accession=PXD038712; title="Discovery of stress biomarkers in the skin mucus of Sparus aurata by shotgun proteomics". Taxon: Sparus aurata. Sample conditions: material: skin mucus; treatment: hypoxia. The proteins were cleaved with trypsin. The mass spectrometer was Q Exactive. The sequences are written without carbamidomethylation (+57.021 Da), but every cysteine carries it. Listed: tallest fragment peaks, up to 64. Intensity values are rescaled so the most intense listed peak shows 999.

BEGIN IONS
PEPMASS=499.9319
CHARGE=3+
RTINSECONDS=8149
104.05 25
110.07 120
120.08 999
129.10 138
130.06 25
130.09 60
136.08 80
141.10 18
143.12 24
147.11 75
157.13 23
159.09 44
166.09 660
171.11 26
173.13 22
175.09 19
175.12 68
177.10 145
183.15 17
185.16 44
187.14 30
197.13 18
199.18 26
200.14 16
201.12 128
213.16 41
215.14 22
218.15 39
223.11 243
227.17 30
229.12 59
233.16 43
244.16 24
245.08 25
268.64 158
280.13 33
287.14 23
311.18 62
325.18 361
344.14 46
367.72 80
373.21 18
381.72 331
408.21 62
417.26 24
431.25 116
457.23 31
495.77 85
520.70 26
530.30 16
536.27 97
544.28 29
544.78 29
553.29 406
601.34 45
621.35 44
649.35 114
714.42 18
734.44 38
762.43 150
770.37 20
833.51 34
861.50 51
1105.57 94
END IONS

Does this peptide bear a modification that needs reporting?
The answer is no.

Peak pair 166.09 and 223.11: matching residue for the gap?
Gap: 57.02 | Match: glycine (G) | Residue mass: 57.02

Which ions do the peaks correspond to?
166.09: y1 +F, 223.11: y2 +G, 280.13: y3 +G, 408.21: b3 +RNH, 536.27: b4 +Q, 268.64: b4(2+), 649.35: b5 +L, 325.18: b5(2+), 762.43: b6 +L, 381.72: b6(2+), 861.50: b7 +V, 431.25: b7(2+), 495.77: b8(2+) +E, 1105.57: b9 +D, 553.29: b9(2+), 373.21: b6-NH3(2+), 544.28: b9-H2O(2+), 544.78: b9-NH3(2+), 621.35: a5, 734.44: a6, 833.51: a7, 143.12: internal-LG-CO, 171.11: internal-LG, 185.16: internal-LV-CO, 199.18: internal-LL-CO, 201.12: internal-VE-CO, 213.16: internal-LV, 227.17: internal-LL, 229.12: internal-VE, 245.08: internal-ED, 344.14: internal-VED, 457.23: internal-LVED, 110.07: Imm-H, 120.08: Imm-F

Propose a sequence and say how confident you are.
RNHQLLVEDLGGF
Estimated probability: 99%